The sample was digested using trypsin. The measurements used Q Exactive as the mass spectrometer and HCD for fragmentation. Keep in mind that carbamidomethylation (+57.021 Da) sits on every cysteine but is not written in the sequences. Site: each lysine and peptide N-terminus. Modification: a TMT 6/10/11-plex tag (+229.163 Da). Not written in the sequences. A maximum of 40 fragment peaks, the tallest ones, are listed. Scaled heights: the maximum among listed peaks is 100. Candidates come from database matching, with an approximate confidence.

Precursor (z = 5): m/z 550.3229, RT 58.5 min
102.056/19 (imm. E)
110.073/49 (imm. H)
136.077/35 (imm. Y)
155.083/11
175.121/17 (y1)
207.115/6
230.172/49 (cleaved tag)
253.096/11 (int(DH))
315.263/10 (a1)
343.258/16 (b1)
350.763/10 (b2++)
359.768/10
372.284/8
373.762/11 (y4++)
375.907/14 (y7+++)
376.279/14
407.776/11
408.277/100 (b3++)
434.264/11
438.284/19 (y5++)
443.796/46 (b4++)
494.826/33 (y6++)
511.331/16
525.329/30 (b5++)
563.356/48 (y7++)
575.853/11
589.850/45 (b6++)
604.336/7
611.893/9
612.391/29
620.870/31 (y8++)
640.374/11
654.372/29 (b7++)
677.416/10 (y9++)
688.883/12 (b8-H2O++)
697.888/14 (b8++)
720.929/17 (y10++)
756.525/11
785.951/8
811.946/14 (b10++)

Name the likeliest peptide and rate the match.
IKN(deam)AYEESLDHLETLKR
Match confidence: 0.99

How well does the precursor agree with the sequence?
Using the theoretical m/z of 550.3168, one obtains an error of +11.2 ppm.